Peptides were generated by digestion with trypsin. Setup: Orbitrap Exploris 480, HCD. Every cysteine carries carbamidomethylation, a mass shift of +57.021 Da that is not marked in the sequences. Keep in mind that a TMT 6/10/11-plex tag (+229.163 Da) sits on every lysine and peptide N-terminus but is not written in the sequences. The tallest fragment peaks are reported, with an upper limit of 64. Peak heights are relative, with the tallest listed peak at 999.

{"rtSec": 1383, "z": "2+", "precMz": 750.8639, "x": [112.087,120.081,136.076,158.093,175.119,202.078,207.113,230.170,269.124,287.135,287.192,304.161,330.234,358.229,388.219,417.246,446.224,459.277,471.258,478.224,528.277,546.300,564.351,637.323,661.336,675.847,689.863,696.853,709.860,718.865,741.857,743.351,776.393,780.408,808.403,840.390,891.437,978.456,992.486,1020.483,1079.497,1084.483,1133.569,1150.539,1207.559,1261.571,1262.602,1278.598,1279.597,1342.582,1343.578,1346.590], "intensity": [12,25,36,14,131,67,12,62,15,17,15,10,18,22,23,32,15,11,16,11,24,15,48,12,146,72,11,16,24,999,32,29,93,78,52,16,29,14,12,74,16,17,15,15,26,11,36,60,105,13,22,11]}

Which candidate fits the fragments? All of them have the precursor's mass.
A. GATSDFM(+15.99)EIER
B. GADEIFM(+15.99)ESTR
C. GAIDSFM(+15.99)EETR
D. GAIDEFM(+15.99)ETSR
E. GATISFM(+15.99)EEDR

Candidate A: GATSDFM(+15.99)EIER.

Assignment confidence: confident, 99%
Fragment matches:
immonium R-NH3: 112.087
immonium F: 120.081
y1-NH3: 158.093
y1: 175.119
whole tag: 230.170
y2-NH3: 287.135
b1: 287.192
y2: 304.161
a2: 330.234
b2: 358.229
y3: 417.246
b3: 459.277
y4-H2O: 528.277
b5: 661.336
prec-CH4SO²⁺: 718.865
prec-H2O²⁺: 741.857
y6-CH4SO: 776.393
a6: 780.408
b6: 808.403
y6: 840.390
b7-CH4SO: 891.437
y8-CH4SO: 978.456
b8-CH4SO: 1020.483
y9-CH4SO: 1079.497
b8: 1084.483
b9-CH4SO: 1133.569
y10-CH4SO: 1150.539
b10-CH4SO: 1262.602